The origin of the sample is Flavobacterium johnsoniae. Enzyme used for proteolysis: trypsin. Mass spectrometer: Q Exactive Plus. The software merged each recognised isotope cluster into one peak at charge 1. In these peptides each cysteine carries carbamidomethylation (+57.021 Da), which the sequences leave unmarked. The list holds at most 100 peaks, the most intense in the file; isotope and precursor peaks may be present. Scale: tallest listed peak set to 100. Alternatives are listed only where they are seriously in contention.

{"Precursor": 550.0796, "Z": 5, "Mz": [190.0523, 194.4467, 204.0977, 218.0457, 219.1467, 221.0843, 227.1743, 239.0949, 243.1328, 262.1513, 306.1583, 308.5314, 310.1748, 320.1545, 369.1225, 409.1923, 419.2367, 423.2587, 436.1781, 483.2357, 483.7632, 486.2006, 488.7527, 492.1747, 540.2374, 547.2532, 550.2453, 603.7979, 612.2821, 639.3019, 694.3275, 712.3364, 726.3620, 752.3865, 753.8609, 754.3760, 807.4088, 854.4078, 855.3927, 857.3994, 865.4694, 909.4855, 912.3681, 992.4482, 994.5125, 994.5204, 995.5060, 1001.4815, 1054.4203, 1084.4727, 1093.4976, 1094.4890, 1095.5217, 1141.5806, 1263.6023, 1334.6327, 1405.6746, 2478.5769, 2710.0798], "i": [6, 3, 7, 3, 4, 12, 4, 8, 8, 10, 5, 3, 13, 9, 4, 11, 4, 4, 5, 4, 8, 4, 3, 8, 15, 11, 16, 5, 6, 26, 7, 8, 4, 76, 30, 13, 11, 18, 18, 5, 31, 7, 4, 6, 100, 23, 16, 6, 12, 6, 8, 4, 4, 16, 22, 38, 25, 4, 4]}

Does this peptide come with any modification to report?
No reportable modification.

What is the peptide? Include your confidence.
RDHMVLLEFVTAAGITHGMDELYK
How sure: 0.99

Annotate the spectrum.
[(227.17, "internal LL"), (243.13, "internal LE"), (310.17, "y2"), (320.15, "b5++"), (409.19, "b3"), (423.26, "y3"), (488.75, "b8-H2O++"), (540.24, "b4"), (547.25, "y9++"), (603.80, "y10++"), (639.30, "b5"), (752.39, "b6"), (753.86, "y14++"), (855.39, "y7"), (865.47, "b7"), (992.45, "y8"), (994.51, "b8"), (1093.50, "y9"), (1141.58, "b9"), (1263.60, "y11"), (1334.63, "y12"), (1405.67, "y13")]

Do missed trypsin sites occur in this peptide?
Missed sites: 1, after R1.

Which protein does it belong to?
Green fluorescent protein (GFP, P42212, Aequorea victoria), residues 215 to 238.

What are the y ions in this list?
y2, y3, y7, y8, y9, y10, y11, y12, y13 and y14.